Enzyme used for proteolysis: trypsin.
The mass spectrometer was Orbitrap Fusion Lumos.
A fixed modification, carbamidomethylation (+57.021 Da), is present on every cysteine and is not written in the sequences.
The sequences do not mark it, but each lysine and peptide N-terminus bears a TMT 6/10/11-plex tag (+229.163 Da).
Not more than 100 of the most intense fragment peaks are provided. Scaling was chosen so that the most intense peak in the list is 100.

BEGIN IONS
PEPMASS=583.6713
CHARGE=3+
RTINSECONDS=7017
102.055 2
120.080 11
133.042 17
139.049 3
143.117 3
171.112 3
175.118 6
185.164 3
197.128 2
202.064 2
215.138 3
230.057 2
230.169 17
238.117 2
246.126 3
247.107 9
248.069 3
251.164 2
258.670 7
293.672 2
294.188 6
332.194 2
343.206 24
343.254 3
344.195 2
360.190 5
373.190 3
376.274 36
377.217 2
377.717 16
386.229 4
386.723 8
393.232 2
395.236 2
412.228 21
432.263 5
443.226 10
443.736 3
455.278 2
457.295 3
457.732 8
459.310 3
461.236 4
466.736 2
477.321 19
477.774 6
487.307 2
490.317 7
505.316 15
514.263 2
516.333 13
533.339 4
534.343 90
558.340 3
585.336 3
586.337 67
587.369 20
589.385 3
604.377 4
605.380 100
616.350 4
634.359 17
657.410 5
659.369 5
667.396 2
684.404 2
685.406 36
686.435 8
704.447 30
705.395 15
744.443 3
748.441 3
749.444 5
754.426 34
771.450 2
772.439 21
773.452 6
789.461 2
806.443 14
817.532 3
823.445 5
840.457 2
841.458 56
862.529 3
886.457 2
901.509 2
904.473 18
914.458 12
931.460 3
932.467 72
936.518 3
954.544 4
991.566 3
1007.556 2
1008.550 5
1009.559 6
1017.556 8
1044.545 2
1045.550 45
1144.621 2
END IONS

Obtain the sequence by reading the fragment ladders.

For the precursor at m/z 583.6713 in charge state 3+, the neutral mass is 1747.992 Da.

We read the y series from the C-terminus, starting from water plus a proton (19.018):
y1 376.274: +357.256 = K(+229.16)
y2 477.321: +101.047 = T
y3 534.343: +57.022 = G
y4 605.380: +71.037 = A
y5 704.447: +99.067 = V
y6 817.532: +113.085 = L/I
The gap from the last y ion to the whole peptide (MH+) is 931.47, which corresponds to an unassigned stretch

b ladder, starting at 1.007 for a proton, read from the N-terminus:
b1 343.254: +342.247 = L/I with the terminal +229.16
b 457.295: +114.041 = a gap consistent with N, or G + G
b 586.337: +129.042 = E
b 685.406: +99.069 = V
b 772.439: +87.033 = S
b 932.467: +160.028 = C(+57.02)
b 1045.550: +113.083 = L/I
b 1144.621: +99.071 = V

Combined: L[114.041 Da]EVSCLVAGTK. These steps give only the mass of each gap. Each L may be isoleucine.

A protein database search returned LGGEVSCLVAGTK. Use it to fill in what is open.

The gap of 114.041 is GG, calculated 114.043.
The whole peptide comes to 1747.991 Da, against 1747.992 measured.

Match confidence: 99%
Fragment ions: y4 (605.380) | y3 (534.343) | b7 (932.467) | b4 (586.337) | b8 (1045.550) | b5 (685.406) | y1 (376.274) | b6-H2O (754.426) | y5 (704.447) | b6 (772.439) | y4-H2O (587.369) | y2 (477.321) | a7 (904.473) | whole tag (230.169) | imm C(cam) (133.042) | y3-H2O (516.333) | b7-H2O (914.458) | a8 (1017.556) | y5-H2O (686.435) | y3-H2O++ (258.670) | y4-H2O++ (294.188) | a5 (657.410) | b1 (343.254) | SC internal (248.069) | b3 (457.295) | y6 (817.532) | VA-CO internal (143.117) | VA internal (171.112) | a4 (558.340) | y2-H2O (459.310) | a6 (744.443) | CLV internal (373.190) | b9 (1144.621) | imm E (102.055) | b5-H2O (667.396) | SC-H2O internal (230.057)